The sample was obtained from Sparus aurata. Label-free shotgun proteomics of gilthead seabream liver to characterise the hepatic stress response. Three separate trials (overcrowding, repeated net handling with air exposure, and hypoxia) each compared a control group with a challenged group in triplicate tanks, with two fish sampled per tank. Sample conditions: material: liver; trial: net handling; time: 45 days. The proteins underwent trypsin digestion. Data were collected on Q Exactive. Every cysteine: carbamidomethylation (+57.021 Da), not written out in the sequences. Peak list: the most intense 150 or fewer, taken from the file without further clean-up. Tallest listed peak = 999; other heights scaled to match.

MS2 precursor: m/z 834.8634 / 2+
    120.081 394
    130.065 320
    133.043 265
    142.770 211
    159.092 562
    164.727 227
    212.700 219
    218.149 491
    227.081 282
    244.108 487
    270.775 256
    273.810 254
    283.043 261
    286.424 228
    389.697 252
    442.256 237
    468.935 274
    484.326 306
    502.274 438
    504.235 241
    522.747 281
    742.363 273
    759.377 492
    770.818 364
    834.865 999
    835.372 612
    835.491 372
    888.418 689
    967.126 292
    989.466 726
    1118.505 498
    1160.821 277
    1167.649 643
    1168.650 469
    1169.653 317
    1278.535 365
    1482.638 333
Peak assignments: immonium F 120.08, immonium C(cam) 133.04, immonium W 159.09, b2+ 244.11, y4+ 502.27, y6+ 759.38, y7+ 888.42, y8+ 989.47, y9+ 1118.51, y10+ 1278.54, y12+ 1482.64
Proposed peptide: WGFCETEEQAQQR 90%
Modifications: only the fixed ones
Mass error: +7.4 ppm
From protein: Protein sel-1 homolog 1 (SEL1L, A0A671YDA7)
Residues: 159-171